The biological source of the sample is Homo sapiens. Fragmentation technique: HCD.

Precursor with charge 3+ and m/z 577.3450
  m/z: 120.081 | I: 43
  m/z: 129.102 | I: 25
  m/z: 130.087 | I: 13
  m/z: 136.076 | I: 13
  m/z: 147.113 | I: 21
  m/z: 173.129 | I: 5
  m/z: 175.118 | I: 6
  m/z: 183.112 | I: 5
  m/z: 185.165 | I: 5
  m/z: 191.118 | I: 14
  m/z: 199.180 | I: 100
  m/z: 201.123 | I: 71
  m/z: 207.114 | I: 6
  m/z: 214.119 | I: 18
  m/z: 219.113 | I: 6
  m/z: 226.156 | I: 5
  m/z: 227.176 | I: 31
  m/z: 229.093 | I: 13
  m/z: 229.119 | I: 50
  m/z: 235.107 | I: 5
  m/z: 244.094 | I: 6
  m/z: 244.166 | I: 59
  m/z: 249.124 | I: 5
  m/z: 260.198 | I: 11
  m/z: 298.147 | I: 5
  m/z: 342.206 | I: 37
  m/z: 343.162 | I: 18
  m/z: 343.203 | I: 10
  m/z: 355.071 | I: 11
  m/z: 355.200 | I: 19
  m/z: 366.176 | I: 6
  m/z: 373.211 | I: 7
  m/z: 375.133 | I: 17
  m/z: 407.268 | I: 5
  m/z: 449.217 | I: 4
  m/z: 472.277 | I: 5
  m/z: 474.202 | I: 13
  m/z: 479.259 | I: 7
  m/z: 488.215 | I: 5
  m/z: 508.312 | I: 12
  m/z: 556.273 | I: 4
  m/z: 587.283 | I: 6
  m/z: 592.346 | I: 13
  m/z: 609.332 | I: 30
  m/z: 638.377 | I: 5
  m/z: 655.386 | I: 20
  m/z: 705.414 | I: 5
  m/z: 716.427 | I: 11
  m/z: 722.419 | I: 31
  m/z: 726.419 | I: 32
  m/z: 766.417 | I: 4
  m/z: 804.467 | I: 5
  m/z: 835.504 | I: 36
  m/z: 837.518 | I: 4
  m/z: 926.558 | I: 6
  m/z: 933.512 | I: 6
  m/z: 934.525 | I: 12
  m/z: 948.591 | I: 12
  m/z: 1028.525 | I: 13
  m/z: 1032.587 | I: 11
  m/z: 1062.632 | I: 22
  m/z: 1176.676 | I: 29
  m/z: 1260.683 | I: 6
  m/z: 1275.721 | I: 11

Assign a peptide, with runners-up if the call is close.
ILDIVNNLLLHVEPK
Match confidence: firm, 99%

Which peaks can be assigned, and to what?
y1-H2O+ (129.102), y1-NH3+ (130.087), y1+ (147.113), a2+ (199.180), int. LD-CO (201.123), int. VN (214.119), y2-H2O+ (226.156), b2+ (227.176), int. NN (229.093), int. LD (229.119), y2+ (244.166), b3+ (342.206), y3-H2O+ (355.200), int. HVE (366.176), y3+ (373.211), y4+ (472.277), int. LHVE (479.259), y5+ (609.332), y11++ (638.377), y6+ (722.419), y7+ (835.504), y8+ (948.591), y9+ (1062.632), y10+ (1176.676)

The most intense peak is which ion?
Ion: a2+. m/z: 199.180. Corresponds to the first 2 residues (IL), charge 1+, minus CO.